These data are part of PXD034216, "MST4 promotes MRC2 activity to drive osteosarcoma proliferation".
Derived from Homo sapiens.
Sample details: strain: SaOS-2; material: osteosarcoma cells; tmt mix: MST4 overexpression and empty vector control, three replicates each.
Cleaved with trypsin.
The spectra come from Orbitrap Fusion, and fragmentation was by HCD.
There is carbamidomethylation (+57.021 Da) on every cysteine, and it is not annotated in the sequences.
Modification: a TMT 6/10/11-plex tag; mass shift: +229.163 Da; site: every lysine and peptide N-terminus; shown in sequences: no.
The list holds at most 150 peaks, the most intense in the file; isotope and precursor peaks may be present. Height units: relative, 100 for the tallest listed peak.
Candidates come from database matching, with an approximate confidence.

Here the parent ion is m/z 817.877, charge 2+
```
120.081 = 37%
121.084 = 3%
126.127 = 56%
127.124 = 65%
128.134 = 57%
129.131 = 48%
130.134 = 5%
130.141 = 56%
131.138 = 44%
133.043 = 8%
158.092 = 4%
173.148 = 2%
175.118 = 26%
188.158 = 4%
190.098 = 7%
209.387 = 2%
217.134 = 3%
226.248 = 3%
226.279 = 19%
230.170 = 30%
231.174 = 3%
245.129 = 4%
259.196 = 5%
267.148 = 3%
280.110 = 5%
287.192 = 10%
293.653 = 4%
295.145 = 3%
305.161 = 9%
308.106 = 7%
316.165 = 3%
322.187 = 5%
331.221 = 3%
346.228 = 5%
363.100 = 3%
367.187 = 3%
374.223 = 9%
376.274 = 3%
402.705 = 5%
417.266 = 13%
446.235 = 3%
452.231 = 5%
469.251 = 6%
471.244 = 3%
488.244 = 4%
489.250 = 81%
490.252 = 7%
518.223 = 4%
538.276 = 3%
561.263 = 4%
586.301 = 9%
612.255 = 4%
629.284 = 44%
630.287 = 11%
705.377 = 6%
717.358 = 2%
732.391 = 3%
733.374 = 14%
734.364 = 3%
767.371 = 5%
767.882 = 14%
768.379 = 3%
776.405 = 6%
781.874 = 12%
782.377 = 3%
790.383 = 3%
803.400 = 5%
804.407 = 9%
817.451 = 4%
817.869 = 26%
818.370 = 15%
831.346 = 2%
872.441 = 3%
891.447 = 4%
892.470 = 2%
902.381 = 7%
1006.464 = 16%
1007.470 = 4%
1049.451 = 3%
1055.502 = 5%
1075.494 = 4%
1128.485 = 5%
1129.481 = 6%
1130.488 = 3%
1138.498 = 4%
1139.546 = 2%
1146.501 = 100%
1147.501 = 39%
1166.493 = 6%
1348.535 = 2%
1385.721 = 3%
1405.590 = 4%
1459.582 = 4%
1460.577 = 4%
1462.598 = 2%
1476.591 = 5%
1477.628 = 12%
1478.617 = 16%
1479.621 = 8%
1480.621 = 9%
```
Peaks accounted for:
175.118 → y1
322.187 → y2
469.251 → y3
629.284 → y4
831.346 → y6
902.381 → y7
1049.451 → y8
1146.501 → y9
287.192 → b1
374.223 → b2
489.250 → b3
586.301 → b4
733.374 → b5
804.407 → b6
891.447 → b7
1006.464 → b8
1166.493 → b9
158.092 → y1-NH3
305.161 → y2-NH3
452.231 → y3-NH3
612.255 → y4-NH3
1128.485 → y9-H2O
1129.481 → y9-NH3
471.244 → b3-H2O
259.196 → a1
346.228 → a2
705.377 → a5
1138.498 → a9
217.134 → internal-PF-CO
245.129 → internal-PF
267.148 → internal-FF-CO
280.110 → internal-CF-CO
295.145 → internal-FF
308.106 → internal-CF
316.165 → internal-PFA
518.223 → internal-PFASD
120.081 → imm F
133.043 → imm C(cam)
230.170 → tag ion
126.127 → tag reporter
127.124 → tag reporter
128.134 → tag reporter
129.131 → tag reporter
130.134 → tag reporter
130.141 → tag reporter
131.138 → tag reporter
121.084 → imm F iso1
231.174 → tag ion iso1
490.252 → b3 iso1
630.287 → y4 iso1
1007.470 → b8 iso1
1130.488 → y9-NH3 iso1
1147.501 → y9 iso1
ID: GSDPFASDCFFR (confident, 99%)
Mods: only the fixed ones
Molecular formula: C70[13C]4H104N17[15N]O22S
Matched intensity: 77%
Bonds covered: 11 of 11
Protein: Epidermal growth factor receptor substrate 15 (EPS15, P42566)
Protein positions: 649-660
Organism: Homo sapiens
Residues the ladder does not order: none